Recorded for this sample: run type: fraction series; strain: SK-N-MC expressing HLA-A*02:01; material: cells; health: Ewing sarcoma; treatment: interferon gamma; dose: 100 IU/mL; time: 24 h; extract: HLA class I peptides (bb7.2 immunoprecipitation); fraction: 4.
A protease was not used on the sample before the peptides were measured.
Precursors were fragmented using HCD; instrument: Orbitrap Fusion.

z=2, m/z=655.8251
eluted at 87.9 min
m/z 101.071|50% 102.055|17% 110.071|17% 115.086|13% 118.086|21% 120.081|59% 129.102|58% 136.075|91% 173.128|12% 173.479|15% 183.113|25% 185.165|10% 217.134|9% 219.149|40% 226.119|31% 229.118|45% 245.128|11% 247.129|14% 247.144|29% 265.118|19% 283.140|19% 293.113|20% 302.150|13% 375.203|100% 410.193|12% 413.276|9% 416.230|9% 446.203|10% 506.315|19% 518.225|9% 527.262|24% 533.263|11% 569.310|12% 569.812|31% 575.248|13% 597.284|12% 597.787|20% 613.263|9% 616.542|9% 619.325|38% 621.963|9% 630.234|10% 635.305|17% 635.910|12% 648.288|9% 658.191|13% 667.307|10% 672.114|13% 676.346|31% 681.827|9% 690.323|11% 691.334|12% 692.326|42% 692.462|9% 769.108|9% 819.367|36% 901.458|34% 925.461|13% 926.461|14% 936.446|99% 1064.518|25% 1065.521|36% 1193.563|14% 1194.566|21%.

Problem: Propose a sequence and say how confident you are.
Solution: FVQPFGPQYEV - confident

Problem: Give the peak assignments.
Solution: {"immonium Q": 101.071, "immonium E": 102.055, "y1": 118.086, "immonium F": 120.081, "immonium Y": 136.075, "int PF-CO": 217.134, "a2": 219.149, "int QP": 226.119, "y2-H2O": 229.118, "int PF": 245.128, "y2": 247.129, "b2": 247.144, "int YE-CO": 265.118, "int GPQ": 283.140, "int YE": 293.113, "int PFG": 302.150, "b3": 375.203, "y3": 410.193, "int GPQY": 446.203, "int PQYE": 518.225, "int PFGPQ": 527.262, "b5": 619.325, "y5": 635.305, "b6": 676.346, "int PFGPQY": 690.323, "y6": 692.326, "b8": 901.458, "y8": 936.446, "b9": 1064.518, "b10": 1193.563}

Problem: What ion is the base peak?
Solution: The annotation at m/z 375.203 is b3, which stands for the first 3 residues (FVQ), charge 1+.